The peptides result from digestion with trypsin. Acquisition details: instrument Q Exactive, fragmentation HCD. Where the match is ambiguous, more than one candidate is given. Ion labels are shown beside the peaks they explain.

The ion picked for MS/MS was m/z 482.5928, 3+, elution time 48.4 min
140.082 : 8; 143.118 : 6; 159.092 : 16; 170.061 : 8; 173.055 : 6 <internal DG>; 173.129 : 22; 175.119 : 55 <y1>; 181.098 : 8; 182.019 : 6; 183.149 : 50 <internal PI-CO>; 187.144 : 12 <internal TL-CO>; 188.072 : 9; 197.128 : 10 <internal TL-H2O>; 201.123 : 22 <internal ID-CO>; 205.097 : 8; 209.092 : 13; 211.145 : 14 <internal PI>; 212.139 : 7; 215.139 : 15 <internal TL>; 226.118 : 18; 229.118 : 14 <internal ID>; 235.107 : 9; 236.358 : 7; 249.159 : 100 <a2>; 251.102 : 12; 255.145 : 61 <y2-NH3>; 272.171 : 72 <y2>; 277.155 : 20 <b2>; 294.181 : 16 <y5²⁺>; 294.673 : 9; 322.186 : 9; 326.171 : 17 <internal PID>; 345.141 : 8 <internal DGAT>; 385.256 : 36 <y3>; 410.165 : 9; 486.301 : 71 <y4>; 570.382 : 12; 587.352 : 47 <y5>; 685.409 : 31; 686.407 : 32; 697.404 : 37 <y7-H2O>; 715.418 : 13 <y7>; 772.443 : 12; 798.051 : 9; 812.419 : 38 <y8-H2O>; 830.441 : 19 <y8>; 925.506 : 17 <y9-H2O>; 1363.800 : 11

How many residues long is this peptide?
13 amino acid residues.

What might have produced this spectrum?
YLEPIDGATTLPR
Conf.: high
Runners-up: -